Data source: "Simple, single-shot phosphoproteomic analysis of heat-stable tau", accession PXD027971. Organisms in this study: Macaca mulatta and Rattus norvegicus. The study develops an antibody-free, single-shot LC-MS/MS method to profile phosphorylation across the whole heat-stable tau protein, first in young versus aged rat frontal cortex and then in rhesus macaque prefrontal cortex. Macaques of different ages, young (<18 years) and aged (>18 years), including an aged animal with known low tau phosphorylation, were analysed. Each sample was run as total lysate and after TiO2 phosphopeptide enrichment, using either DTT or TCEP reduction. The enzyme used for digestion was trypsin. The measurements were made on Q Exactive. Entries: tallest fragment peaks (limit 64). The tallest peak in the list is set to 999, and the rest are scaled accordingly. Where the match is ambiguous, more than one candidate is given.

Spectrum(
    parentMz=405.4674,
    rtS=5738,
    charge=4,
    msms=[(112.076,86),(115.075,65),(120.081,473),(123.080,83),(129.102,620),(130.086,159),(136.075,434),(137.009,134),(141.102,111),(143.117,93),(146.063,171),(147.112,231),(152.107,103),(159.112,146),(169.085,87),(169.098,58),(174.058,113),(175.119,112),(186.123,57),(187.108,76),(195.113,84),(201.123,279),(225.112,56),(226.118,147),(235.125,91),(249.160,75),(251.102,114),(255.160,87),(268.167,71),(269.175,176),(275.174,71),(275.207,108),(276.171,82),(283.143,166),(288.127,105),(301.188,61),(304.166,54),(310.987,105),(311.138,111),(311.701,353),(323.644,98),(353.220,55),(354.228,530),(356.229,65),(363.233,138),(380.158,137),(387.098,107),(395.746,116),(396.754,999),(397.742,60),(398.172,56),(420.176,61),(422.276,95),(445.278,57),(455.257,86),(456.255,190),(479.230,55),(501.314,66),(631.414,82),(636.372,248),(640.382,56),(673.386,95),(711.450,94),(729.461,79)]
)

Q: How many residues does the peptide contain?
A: 13 amino acid residues.

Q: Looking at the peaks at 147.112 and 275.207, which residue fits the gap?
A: Measured gap 128.095 versus residue mass 128.095: a match to lysine (K).

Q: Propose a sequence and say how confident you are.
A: FYSVNVDYDKLKK
Match confidence: 0.99

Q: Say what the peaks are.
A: 147.11 (y1), 275.21 (y2), 631.41 (y5), 397.74 (y6^2), 455.26 (y7^2), 311.14 (b2), 398.17 (b3), 129.10 (y1-18), 130.09 (y1-17), 380.16 (b3-18), 479.23 (b4-18), 283.14 (a2), 120.08 (imm. F), 136.08 (imm. Y)

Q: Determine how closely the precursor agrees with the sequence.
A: Using the theoretical m/z of 405.4673, one obtains an error of +0.1 ppm.

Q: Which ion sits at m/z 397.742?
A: The ion y6^2 accounts for m/z 397.742: the last 6 residues (YDKLKK), charge 2+.

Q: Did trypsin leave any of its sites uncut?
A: 2 missed: after K10 and K12.